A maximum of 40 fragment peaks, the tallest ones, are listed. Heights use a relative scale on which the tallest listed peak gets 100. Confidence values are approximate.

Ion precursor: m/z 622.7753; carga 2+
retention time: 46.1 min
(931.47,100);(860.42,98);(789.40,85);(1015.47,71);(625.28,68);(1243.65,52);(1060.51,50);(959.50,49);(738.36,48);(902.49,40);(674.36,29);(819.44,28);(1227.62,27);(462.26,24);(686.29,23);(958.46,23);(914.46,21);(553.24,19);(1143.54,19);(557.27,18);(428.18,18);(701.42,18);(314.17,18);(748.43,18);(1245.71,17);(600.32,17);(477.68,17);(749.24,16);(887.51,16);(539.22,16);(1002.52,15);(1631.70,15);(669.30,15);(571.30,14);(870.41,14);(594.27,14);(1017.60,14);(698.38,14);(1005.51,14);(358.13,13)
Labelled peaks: [(462.26, "y4"), (625.28, "y5"), (738.36, "y6"), (958.46, "y8"), (1015.47, "y9")]
Best hit: NDGGYLM[Dioxidation]IDSK
Conf.: 90%
Chemical formula: C51H81N13O21S
Calculated monoisotopic mass: 1243.5391 Da
Precursor mass error: -2.4 ppm
Explained intensity: 19%
Bond coverage: 5 of 10
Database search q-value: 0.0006
Species: Homo sapiens
Neutral mass: 1243.536 Da

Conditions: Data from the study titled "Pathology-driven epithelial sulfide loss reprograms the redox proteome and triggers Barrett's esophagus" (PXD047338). The origin of the sample is Homo sapiens. Sample conditions: material: esophageal biopsy. Protein cleavage by trypsin. Tandem mass spectra were obtained on timsTOF Pro 2.